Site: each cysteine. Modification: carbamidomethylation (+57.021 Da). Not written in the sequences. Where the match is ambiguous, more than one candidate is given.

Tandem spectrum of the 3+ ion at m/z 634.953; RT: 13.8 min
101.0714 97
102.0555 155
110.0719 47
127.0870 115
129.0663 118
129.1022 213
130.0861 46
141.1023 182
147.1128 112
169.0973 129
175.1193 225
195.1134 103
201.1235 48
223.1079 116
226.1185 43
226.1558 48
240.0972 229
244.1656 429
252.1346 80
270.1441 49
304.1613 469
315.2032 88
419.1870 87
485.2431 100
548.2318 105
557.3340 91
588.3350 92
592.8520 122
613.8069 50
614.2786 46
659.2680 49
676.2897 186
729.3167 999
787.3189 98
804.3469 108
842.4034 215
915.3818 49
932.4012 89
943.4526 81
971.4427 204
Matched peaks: {"Q immonium": 101.0714, "E immonium": 102.0555, "y(1)": 175.1193, "y(2)": 304.1613, "y(3)": 419.1870, "b(4)": 485.2431, "y(4)": 548.2318, "y(5)-NH3": 659.2680, "y(5)": 676.2897, "b(6)": 729.3167, "y(6)-NH3": 787.3189, "y(6)": 804.3469, "b(7)": 842.4034, "y(7)-NH3": 915.3818, "y(7)": 932.4012, "a(8)": 943.4526, "b(8)": 971.4427}
Match: RQAEEDIEQQQEDER
Confidence: 99%
PTMs: none
Chemical formula: C74H119N25O34
Monoisotopic mass: 1901.8351 Da
Explained intensity: 56%
Protein: SAP domain-containing protein (PTTT1_LOCUS52711, A0A8J9TG43)
Position in protein: 104-118
Species: Phaeodactylum tricornutum
Precursor neutral mass: 1901.837 Da
Order taken from the database: R1-E4, E5-D6

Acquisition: The sample originates from Phaeodactylum tricornutum. Recorded for this sample: strain: Pt1 CCMP2561; material: cells; time: 7 days. Proteolysis: trypsin. Setup: Q Exactive HF, HCD.